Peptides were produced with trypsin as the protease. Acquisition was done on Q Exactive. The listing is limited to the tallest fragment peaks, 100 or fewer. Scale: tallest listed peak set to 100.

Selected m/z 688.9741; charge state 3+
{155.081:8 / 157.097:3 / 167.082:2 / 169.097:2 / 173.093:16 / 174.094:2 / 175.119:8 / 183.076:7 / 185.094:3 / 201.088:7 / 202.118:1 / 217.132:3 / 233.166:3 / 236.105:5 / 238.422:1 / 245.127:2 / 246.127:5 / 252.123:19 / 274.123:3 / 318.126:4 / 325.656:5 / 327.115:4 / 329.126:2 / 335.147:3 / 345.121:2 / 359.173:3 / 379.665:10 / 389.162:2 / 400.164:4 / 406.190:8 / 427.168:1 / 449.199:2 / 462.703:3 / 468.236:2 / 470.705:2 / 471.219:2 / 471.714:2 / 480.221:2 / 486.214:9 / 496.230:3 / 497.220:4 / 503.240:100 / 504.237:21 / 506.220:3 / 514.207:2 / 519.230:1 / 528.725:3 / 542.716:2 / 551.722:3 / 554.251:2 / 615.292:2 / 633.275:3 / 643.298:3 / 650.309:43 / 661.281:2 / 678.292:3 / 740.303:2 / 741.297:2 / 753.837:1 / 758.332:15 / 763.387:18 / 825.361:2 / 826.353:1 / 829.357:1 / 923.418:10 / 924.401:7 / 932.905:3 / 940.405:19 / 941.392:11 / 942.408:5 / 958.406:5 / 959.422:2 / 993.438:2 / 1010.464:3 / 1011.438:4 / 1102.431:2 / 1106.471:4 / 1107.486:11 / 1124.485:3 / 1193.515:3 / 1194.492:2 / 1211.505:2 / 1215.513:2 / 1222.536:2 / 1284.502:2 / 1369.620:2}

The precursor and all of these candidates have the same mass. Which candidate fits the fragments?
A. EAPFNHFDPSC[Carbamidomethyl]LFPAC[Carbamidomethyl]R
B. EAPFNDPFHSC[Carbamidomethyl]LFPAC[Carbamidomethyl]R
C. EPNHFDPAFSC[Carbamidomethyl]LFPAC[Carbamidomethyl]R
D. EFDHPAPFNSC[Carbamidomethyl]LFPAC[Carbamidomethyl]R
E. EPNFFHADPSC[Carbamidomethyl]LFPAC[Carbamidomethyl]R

Pick A, EAPFNHFDPSC[Carbamidomethyl]LFPAC[Carbamidomethyl]R.

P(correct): 99%
What each peak is: 503.240: y4, 650.309: y5, 940.405: b8-H2O, 252.123: y4^2, 763.387: y6, 173.093: a2, 758.332: internal PFNHFD, 1107.486: y9, 941.392: b8-NH3, 923.418: y7, 486.214: y4-NH3, 406.190: y3, 175.119: y1, 924.401: y15-NH3^2, 201.088: b2, 183.076: b2-H2O, 958.406: b8, 246.127: internal C[Carbamidomethyl]L-CO, 325.656: y5^2, 497.220: y8-NH3^2, 318.126: y2-NH3, 400.164: internal HFD, 327.115: internal PSC[Carbamidomethyl]-H2O, 1124.485: b10-H2O, 1010.464: y8, 335.147: y2, 643.298: internal PFNHF, 496.230: internal PFNH, 217.132: internal PF-CO, 932.905: y15^2, 359.173: internal PFN, 678.292: b6-H2O, 274.123: internal C[Carbamidomethyl]L, 157.097: internal PS-CO, 633.275: y5-NH3, 185.094: internal PS, 245.127: internal PF, 825.361: b7-H2O, 959.422: y16-H2O^2, 1284.502: b11-H2O, 554.251: y9^2, 1222.536: y10, 514.207: internal NHFD, 167.082: internal PS-H2O, 329.126: internal PAC[Carbamidomethyl], 345.121: internal PSC[Carbamidomethyl], 1369.620: y11, 470.705: b8-H2O^2, 389.162: y3-NH3, 169.097: internal AP, 993.438: y8-NH3, 174.094: a2 13C, 753.837: y12^2, 519.230: b9-H2O^2, 826.353: b7-NH3